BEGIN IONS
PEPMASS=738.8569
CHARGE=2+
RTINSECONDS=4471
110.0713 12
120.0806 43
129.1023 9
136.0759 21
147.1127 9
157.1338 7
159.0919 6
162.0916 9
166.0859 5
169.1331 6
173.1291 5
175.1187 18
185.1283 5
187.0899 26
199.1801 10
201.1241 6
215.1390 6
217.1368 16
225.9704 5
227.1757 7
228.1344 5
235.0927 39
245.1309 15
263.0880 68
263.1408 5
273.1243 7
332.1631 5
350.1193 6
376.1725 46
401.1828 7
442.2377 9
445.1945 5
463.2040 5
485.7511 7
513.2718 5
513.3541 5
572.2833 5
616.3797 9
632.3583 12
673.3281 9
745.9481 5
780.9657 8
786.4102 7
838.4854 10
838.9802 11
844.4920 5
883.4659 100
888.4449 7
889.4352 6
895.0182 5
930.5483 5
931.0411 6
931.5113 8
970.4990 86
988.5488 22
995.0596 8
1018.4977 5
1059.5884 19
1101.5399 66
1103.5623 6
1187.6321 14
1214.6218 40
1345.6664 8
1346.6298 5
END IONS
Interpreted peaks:
883.4659: y7
970.4990: y8
263.0880: b2
1101.5399: y9
376.1725: b3
120.0806: imm F
1214.6218: y10
235.0927: a2
136.0759: imm Y
175.1187: y1
217.1368: int(ML-CO)
245.1309: int(ML)
673.3281: y5
442.2377: y7++
1345.6664: y11
786.4102: y6
485.7511: y8++
215.1390: int(LT)
332.1631: int(LMS)
463.2040: int(MLMS)
572.2833: y4
Putative IDs: {"MMLMSPLTSYFR": "near certain, 99%"}
Modifications: none
Chemical formula: C66H105N15O17S3
Cleavages seen: 9 of 11
From protein: Microsomal glutathione S-transferase 1.1 (LOC118301297, A0A8D3BC97)
Location: 86-97
Neutral mass: 1475.699 Da

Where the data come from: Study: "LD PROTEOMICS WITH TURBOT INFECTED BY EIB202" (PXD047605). Source organism: Scophthalmus maximus. Experimental condition: material: liver lipid droplets; time: 48 hours post-injection; treatment: PBS injection (control). Protease: trypsin. Spectra were recorded on Q Exactive HF using HCD fragmentation.